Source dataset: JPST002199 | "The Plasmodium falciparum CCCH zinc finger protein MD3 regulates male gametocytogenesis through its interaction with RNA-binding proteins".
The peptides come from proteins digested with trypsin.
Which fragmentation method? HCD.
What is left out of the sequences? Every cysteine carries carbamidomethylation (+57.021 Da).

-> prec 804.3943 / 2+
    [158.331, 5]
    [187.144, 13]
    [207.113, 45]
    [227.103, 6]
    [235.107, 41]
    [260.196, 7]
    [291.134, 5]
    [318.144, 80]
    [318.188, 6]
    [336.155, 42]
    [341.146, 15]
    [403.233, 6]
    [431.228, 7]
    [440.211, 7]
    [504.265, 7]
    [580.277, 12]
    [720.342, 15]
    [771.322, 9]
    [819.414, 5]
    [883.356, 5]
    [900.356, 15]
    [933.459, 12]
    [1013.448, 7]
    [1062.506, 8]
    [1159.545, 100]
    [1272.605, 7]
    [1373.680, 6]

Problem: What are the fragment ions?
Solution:
y_10	1159.545
b_3-18	318.144
a_2	207.113
b_3	336.155
b_2	235.107
y_6	720.342
int(PEN)	341.146
y_10^2	580.277
y_8	933.459
y_9	1062.506
b_4-18	431.228
int(PENV)	440.211
y_4	504.265
y_2	260.196
int(PE)	227.103
y_12	1373.680
y_7	819.414

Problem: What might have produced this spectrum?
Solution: SFTLPENVSEDEIK
ID confidence: 99%

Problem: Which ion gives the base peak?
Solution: The peak at m/z 1159.545 is y_10: the last 10 residues (PENVSEDEIK), charge 1+.

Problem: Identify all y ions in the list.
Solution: y2, y4, y6, y7, y8, y9, y10 and y12.